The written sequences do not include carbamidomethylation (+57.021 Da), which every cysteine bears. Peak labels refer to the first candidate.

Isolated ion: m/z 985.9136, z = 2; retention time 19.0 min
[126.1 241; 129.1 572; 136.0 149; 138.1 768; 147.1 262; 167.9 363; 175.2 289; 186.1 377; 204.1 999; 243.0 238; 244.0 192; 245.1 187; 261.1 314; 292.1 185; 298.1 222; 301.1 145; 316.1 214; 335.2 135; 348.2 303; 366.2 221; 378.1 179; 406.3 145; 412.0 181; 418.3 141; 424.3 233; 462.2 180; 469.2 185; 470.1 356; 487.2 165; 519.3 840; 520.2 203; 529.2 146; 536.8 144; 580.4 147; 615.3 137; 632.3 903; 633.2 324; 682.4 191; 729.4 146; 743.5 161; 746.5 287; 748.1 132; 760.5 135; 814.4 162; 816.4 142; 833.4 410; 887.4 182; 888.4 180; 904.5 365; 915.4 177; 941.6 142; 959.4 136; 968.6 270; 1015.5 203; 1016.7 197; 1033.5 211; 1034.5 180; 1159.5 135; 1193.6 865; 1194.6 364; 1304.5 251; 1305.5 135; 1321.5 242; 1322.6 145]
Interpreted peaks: 147.1 = y1 | 261.1 = y2 | 348.2 = y3 | 462.2 = y4 | 519.3 = y5 | 632.3 = y6 | 746.5 = y7 | 833.4 = y8 | 904.5 = y9 | 1033.5 = y10 | 1193.6 = y11 | 245.1 = b2 | 316.1 = b3 | 487.2 = b5 | 129.1 = y1-18 | 615.3 = y6-17 | 729.4 = y7-17 | 816.4 = y8-17 | 887.4 = y9-17 | 1304.5 = y12-17 | 298.1 = b3-18 | 469.2 = b5-18 | 470.1 = b5-17 | 1321.5 = y12 or b12-18 | 136.0 = imm Y | 520.2 = y5 iso1 | 633.2 = y6 iso1 | 1194.6 = y11 iso1 | 1305.5 = y12-17 iso1
Proposed peptide: EDAGNYQCEASNLGNSNK
Probability correct: 0.99
Competing matches: none close
Mods: only the fixed ones | Molecular formula: C77H119N25O34S | Monoisotopic mass: 1969.8072 Da | Precursor error: +2.8 ppm | Matched intensity: 53% | Bonds covered: 14 of 17 | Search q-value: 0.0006 | Observed mass: 1969.813 Da

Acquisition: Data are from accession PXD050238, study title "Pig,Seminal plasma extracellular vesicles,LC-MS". Sample source (organism): Sus scrofa domesticus. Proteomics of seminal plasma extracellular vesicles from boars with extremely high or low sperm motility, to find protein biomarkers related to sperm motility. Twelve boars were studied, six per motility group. Experimental condition: strain: Yorkshire; material: seminal plasma extracellular vesicles; extract: ultracentrifugation-isolated vesicles, urea lysis, FASP trypsin digest. The proteins were cleaved with trypsin. Run on Orbitrap Fusion, fragmented with HCD. Fragment masses are of low resolution, good to about 0.5 m/z.